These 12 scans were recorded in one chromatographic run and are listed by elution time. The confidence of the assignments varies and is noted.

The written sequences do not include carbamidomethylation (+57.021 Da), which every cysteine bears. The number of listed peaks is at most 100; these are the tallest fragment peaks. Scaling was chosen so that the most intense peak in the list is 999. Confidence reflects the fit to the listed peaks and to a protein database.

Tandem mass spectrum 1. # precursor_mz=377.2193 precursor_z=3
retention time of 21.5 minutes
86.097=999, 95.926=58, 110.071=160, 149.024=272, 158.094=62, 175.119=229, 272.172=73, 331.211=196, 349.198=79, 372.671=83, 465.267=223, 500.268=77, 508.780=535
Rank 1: ISNRITNGVR
Match probability: 90%
Elemental formula: C46H84N18O15
Monoisotopic mass: 1128.6364 Da
Bond coverage: 4 of 9
Protein: Glutamine-hydrolyzing GMP synthase (guaA, A0ACD4B9A3)
Residues the ladder does not order: N3-N7, G8-V9
Labelled peaks:
- immonium L/I, 86.097
- y1-NH3, 158.094
- y1, 175.119
- y3, 331.211
- y8²⁺, 465.267
- y9-NH3²⁺, 500.268
- y9²⁺, 508.780

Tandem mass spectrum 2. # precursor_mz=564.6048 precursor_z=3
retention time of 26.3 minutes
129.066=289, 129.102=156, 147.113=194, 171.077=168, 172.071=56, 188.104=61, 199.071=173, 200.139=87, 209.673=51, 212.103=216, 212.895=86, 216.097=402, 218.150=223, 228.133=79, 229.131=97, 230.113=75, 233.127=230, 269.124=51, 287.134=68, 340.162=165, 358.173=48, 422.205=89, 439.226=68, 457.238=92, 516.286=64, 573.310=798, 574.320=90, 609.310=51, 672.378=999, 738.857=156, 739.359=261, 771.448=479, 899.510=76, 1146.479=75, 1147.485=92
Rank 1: TNPYEGERGGADNIAK
Match probability: 60%
Other contenders: another sequence or form (prob. 40%)
Labelled peaks:
- y1-H2O, 129.102
- y1, 147.113
- a2, 188.104
- b2-NH3, 199.071
- y2-H2O, 200.139
- b2, 216.097
- y2, 218.150
- y14²⁺, 738.857
- y14²⁺+i, 739.359
Another precursor seems to contribute: AGTQVVGGVNAR, charge 2, m/z 564.81; its peaks: b2 129.066, b3 230.113, b4 358.173, b5 457.238, y5 516.286, y6 573.310, y7 672.378, y8 771.448, y9 899.510

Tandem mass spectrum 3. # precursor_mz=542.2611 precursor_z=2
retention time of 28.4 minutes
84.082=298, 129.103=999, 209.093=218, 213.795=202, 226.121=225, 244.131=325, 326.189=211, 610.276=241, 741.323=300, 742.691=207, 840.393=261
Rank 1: DKVMSNFDK
Match probability: 90%
Elemental formula: C46H74N12O16S
Monoisotopic mass: 1082.5066 Da
Bond coverage: 3 of 8
Residues the ladder does not order: D1-K2, S5-K9
Labelled peaks:
- immonium K-NH3, 84.082
- y1-H2O, 129.103
- b2-H2O, 226.121
- b2, 244.131
- y5, 610.276
- y6, 741.323
- y7, 840.393

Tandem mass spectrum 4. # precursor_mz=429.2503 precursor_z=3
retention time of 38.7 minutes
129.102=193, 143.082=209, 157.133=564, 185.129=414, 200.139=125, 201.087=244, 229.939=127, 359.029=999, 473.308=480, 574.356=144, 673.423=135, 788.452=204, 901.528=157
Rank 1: LAAELDVTPTKK
Match probability: 99%
Elemental formula: C57H100N14O19
Monoisotopic mass: 1284.7289 Da
Bond coverage: 6 of 11
Residues the ladder does not order: L1-A2, A3-E4, P9-K12
Labelled peaks:
- y1-H2O, 129.102
- internal AA, 143.082
- a2, 157.133
- b2, 185.129
- internal AE, 201.087
- y4, 473.308
- y5, 574.356
- y6, 673.423
- y7, 788.452
- y8, 901.528

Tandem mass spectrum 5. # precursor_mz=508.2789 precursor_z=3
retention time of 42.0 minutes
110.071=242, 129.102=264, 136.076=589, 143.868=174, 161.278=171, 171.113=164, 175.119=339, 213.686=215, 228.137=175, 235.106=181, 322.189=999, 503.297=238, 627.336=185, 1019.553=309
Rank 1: LGVAYSTAKENITR
Match probability: 90%
Elemental formula: C66H111N19O22
Monoisotopic mass: 1521.8151 Da
Bond coverage: 5 of 13
Residues the ladder does not order: L1-G2, A4-Y5, S6-E10, N11-T13
Labelled peaks:
- immonium Y, 136.076
- b2, 171.113
- y1, 175.119
- internal NI, 228.137
- y4, 503.297
- y11²⁺, 627.336
- y9, 1019.553

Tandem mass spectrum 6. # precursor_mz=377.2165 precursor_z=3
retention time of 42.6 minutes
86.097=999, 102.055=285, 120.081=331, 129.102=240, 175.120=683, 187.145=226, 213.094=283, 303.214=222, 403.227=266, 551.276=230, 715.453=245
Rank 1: TTERELPKR
Match probability: 90%
Elemental formula: C47H84N16O16
Monoisotopic mass: 1128.6251 Da
Bond coverage: 2 of 8
Protein: Glutamate synthase (gltD, A0A2T7WIB1)
Residues the ladder does not order: T1-P7
Labelled peaks:
- immonium L/I, 86.097
- immonium E, 102.055
- y1, 175.120
- y2, 303.214

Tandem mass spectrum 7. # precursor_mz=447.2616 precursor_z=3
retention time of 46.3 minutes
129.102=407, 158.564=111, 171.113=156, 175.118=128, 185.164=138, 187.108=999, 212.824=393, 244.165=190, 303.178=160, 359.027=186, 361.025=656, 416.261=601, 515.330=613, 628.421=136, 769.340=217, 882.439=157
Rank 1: TPDGKNVLVIGAR
Match probability: 90%
Elemental formula: C58H102N18O18
Monoisotopic mass: 1338.7619 Da
Bond coverage: 5 of 12
Residues the ladder does not order: T1-V7, G11-A12
Labelled peaks:
- a2, 171.113
- y1, 175.118
- y3, 303.178
- y4, 416.261
- y5, 515.330
- y6, 628.421

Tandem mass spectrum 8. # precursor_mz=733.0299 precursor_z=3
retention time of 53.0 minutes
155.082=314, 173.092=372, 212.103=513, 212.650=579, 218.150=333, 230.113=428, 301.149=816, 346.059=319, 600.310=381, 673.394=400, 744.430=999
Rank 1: ATGALTDEHQAETQAAADVVAK
Match probability: 90%
Elemental formula: C91H149N27O36
Monoisotopic mass: 2196.0659 Da
Bond coverage: 6 of 21
Protein: Pyruvate dehydrogenase E1 component alpha subunit (MLI01_08530, A0A4Y4B2K8)
Residues the ladder does not order: A1-T2, L5-Q14, A16-V20, A21-K22
Labelled peaks:
- b2-H2O, 155.082
- b2, 173.092
- b3-H2O, 212.103
- y2, 218.150
- b3, 230.113
- b4, 301.149
- y7, 673.394
- y8, 744.430

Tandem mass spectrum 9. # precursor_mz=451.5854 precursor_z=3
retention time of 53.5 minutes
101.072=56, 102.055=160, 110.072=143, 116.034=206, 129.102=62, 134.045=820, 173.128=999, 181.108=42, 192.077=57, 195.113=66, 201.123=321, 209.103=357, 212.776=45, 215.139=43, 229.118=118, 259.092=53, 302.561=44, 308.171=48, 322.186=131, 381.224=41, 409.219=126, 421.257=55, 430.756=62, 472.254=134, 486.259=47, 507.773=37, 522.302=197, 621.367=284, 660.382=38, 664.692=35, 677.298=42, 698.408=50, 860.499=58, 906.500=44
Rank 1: TVAHLVKVEEID
Match probability: 90%
Elemental formula: C60H101N15O20
Monoisotopic mass: 1351.7347 Da
Bond coverage: 5 of 11
Residues the ladder does not order: T1-V2, A3-H4, K7-I11
Labelled peaks:
- immonium E, 102.055
- immonium H, 110.072
- y1-H2O, 116.034
- y1, 134.045
- a2, 173.128
- internal AH-CO, 181.108
- b2, 201.123
- internal AH, 209.103
- y2-H2O, 229.118
- internal EE, 259.092
- internal VAH, 308.171
- internal AHL, 322.186
- a4, 381.224
- b4, 409.219
- internal VAHL, 421.257
- b5, 522.302
- b6, 621.367

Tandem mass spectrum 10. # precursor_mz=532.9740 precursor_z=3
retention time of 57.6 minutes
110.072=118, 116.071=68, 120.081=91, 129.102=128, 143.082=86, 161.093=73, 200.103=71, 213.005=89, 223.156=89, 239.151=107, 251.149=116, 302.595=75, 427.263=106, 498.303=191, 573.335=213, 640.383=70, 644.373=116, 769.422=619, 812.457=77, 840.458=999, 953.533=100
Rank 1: LVRAEAEAIAAQKVGA
Match probability: 90%
Elemental formula: C69H121N21O22
Monoisotopic mass: 1595.8995 Da
Bond coverage: 5 of 15
Protein: Small ribosomal subunit protein uS5 (rpsE, A0A4Y4B1K9)
Residues the ladder does not order: L1-A6, A11-A16
Labelled peaks:
- internal AA, 143.082
- internal AQ, 200.103
- y6, 573.335
- b6, 640.383
- y7, 644.373
- b7, 769.422
- a8, 812.457
- b8, 840.458
- b9, 953.533

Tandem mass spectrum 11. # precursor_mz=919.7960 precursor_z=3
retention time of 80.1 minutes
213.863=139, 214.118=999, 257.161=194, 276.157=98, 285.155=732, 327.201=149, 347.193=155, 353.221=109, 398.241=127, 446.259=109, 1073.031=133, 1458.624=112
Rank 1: AAAAITNLDLPERASAM(ox)LDDQQVAEK
Match probability: 90%
Elemental formula: C115H193N33O43S
Monoisotopic mass: 2756.3651 Da
Bond coverage: 7 of 25
Residues the ladder does not order: T6-N7, L8-Q22, E25-K26
Labelled peaks:
- b3, 214.118
- a4, 257.161
- y2, 276.157
- b4, 285.155
- internal AAAI, 327.201
- y3, 347.193
- b5, 398.241
- y4, 446.259
- y19²⁺, 1073.031

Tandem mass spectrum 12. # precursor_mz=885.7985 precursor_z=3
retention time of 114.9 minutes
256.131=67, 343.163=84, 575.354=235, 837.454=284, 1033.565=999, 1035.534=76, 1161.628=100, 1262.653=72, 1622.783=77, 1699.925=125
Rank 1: TATSPVDFHPLAASVQPVFDTVLSR
Match probability: 60%
Other contenders: another sequence or form (prob. 40%)
Labelled peaks:
- b3-H2O, 256.131
- b4-H2O, 343.163
- y5, 575.354
- y7, 837.454
- y9, 1033.565
- y10, 1161.628
- y16, 1699.925

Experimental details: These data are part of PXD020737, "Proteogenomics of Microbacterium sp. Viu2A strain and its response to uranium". Sample from Microbacterium sp. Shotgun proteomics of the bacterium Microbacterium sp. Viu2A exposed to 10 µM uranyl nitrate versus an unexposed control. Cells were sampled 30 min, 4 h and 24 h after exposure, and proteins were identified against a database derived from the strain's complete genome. Proteins were cut into peptides with trypsin. Instrument for these spectra: Q Exactive HF.